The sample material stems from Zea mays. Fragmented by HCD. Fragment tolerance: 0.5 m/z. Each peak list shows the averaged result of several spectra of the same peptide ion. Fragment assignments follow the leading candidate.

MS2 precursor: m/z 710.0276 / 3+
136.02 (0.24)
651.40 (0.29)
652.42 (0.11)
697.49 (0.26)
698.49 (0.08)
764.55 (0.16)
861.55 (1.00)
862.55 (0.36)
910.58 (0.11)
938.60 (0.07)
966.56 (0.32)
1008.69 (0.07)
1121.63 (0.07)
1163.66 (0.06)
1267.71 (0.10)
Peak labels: 651.40 [y6] | 764.55 [y7] | 861.55 [y8] | 1008.69 [y9] | 697.49 [b8] | 966.56 [b11] | 1267.71 [b14] | 938.60 [a11] | 652.42 [y6 M+1] | 698.49 [b8 M+1] | 862.55 [y8 M+1]
Suggested sequence: RAQGGLGGPN(+0.98)GPGFPLGFGQSR
Chance of being right: 85%
Also possible: something else - 15%
Mods: deamidation on N10 | Calculated monoisotopic mass: 2127.0610 Da | Matched intensity: 86% | Bond coverage: 6 of 21 | Residues the ladder does not order: R1-G8, P9-G11, P12-G13, G17-R22